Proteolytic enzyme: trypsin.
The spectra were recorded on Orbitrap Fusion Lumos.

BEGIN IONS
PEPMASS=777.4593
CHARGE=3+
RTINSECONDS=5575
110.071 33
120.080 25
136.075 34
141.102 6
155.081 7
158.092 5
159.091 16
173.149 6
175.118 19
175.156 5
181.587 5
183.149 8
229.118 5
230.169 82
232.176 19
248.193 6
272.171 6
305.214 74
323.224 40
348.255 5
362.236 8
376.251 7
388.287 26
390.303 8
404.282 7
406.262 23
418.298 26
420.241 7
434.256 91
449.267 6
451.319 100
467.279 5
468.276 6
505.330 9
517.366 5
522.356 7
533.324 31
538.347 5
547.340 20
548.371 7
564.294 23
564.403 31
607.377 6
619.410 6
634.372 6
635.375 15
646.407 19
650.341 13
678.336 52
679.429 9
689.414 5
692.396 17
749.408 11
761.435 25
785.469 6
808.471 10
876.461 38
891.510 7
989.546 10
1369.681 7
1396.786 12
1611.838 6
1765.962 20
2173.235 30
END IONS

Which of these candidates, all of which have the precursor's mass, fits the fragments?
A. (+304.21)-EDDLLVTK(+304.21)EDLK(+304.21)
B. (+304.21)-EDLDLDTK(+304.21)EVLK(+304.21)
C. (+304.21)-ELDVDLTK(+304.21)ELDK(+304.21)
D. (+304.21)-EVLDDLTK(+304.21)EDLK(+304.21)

The answer is (+304.21)-EVLDDLTK(+304.21)EDLK(+304.21), option D. Matched b and y ions stand at 6 for A, 3 for B, 9 for C and 11 for D.

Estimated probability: 99%
Matched peaks: y1 = 451.319, y2 = 564.403, y3 = 679.429, y4 = 808.471, y8^2+ = 785.469, b1 = 434.256, b2 = 533.324, b3 = 646.407, b4 = 761.435, b5 = 876.461, b6 = 989.546, a1 = 406.262, a2 = 505.330, cleaved tag = 305.214